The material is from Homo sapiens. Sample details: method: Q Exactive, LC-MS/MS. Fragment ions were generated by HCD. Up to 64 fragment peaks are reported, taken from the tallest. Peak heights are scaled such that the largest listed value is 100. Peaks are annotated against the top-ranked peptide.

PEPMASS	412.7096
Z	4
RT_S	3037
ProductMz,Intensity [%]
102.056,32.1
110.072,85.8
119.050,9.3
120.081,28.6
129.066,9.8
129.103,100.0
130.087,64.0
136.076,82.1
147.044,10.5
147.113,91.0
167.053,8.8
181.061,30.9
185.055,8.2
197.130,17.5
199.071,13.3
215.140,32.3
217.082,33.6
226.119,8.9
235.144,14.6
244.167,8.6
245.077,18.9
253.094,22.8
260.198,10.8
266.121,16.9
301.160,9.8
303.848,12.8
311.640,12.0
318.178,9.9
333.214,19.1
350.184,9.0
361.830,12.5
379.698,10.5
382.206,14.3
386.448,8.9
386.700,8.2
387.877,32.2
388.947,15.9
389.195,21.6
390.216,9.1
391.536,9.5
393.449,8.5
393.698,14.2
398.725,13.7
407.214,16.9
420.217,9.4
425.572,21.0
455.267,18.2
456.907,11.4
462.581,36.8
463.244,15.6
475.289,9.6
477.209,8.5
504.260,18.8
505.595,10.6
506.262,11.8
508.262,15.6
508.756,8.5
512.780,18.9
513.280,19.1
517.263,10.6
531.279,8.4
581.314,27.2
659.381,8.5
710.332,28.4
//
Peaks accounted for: 102.06 [imm E], 110.07 [imm H], 129.10 [y1-H2O], 130.09 [y1-NH3], 147.11 [y1], 217.08 [a2], 245.08 [b2], 303.85 [y7³⁺], 387.88 [y9³⁺], 390.22 [y6-NH3²⁺], 398.73 [y6²⁺], 425.57 [y10³⁺], 455.27 [y7²⁺], 504.26 [y8-NH3²⁺], 512.78 [y8²⁺], 513.28 [internal-QRID], 581.31 [y9²⁺], 659.38 [y5]
Assignment: DEEIHDLHQRIDK
Match probability: 0.99
Modified residues: none
Chemical formula: C69H110N22O25
Theoretical neutral mass: 1646.8012 Da
Precursor error: +4.9 ppm
Explained intensity: 46%
Species: Homo sapiens
Precursor neutral mass: 1646.809 Da
Residues the ladder does not order: D1-E2, Q9-D12